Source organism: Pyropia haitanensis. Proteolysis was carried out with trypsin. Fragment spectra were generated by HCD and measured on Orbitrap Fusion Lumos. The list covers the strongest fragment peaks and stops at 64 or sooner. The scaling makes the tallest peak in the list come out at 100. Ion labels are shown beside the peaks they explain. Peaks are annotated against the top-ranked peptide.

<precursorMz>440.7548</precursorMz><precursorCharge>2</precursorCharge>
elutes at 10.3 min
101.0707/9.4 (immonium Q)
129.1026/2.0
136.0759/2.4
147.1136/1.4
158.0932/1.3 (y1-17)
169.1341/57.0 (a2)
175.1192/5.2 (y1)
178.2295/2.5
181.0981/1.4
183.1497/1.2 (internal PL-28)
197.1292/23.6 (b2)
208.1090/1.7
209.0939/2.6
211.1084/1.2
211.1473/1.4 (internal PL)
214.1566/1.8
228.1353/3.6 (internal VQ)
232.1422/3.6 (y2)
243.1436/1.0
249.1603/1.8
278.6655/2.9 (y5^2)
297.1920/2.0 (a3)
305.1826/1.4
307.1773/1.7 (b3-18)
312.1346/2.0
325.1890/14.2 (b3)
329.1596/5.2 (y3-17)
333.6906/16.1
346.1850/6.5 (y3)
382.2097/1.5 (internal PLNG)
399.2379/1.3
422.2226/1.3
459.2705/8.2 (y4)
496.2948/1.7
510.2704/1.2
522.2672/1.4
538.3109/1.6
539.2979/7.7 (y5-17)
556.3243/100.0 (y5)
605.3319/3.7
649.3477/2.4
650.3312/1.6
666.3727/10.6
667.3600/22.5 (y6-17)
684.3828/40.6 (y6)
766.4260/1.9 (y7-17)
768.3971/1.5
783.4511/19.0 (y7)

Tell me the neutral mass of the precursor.
879.495 Da, i.e. (m/z − 1.00728) × 2.

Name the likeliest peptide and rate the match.
  PVQPLNGR (99%)

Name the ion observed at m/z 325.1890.
At m/z 325.1890: b3, corresponding to the first 3 residues (PVQ), charge 1+.

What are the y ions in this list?
y1, y2, y3, y4, y5, y6 and y7.

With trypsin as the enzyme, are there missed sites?
No missed sites.

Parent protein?
Uncharacterized protein (I4F81_008277, A0ACC3C6J8, Pyropia yezoensis), residues 260 to 267; it is shared, with other genes numbering 4.